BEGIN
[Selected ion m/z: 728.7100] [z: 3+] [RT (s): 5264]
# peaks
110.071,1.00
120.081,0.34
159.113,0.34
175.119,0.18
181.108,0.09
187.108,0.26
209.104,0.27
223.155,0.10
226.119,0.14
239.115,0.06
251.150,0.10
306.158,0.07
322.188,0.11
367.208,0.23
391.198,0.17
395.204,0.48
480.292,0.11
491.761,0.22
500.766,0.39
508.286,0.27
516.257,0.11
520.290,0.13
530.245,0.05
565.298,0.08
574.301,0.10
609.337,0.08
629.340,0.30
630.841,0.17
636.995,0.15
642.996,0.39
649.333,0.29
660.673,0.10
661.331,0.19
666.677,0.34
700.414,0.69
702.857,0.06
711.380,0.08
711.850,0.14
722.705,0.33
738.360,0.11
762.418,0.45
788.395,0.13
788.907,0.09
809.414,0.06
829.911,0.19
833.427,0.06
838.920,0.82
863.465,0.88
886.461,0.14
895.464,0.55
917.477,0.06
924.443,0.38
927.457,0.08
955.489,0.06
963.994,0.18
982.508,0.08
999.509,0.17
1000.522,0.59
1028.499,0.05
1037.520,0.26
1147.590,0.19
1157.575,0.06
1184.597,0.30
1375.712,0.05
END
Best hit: SVAHITEADLFHTIETLMR - confident
Monoisotopic mass: 2183.1045 Da
Matched intensity: 84%
Bond coverage: 15 of 18
Source protein: CCR4-NOT transcription complex subunit 1 (Cnot1, Q6ZQ08)
Taxon: Mus musculus
Measured neutral mass: 2183.108 Da
Annotated peaks: 110.071 [imm. H], 120.081 [imm. F], 159.113 [a2], 175.119 [y1], 181.108 [internal AH-CO], 187.108 [b2], 209.104 [internal AH], 223.155 [internal HI-CO], 239.115 [internal HT], 251.150 [internal HI], 306.158 [y2], 322.188 [internal AHI], 367.208 [a4], 395.204 [b4], 480.292 [a5], 491.761 [y8-H2O²⁺], 500.766 [y8²⁺], 508.286 [b5], 520.290 [y4], 565.298 [y9-H2O²⁺], 574.301 [y9²⁺], 609.337 [b6], 630.841 [y10²⁺], 642.996 [y16³⁺], 649.333 [y5], 661.331 [b12²⁺], 666.677 [y17³⁺], 711.850 [b13²⁺], 722.705 [prec-H2O³⁺], 762.418 [y6], 788.395 [y13²⁺], 809.414 [b8], 829.911 [y14-H2O²⁺], 838.920 [y14²⁺], 863.465 [y7], 886.461 [y15-H2O²⁺], 895.464 [y15²⁺], 924.443 [b9], 963.994 [y16²⁺], 982.508 [y8-H2O], 999.509 [y17²⁺], 1000.522 [y8], 1037.520 [b10], 1147.590 [y9], 1184.597 [b11], 1375.712 [y11]

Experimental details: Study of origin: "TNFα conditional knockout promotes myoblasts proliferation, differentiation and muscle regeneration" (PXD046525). Sample: Mus musculus. Sample details: material: primary myoblasts; genotype: floxed control (Tnf flox); time: 2 days differentiation; extract: nuclear protein fraction. Proteins were digested with trypsin. The instrument in this experiment was Orbitrap Exploris 480; ions were fragmented by HCD.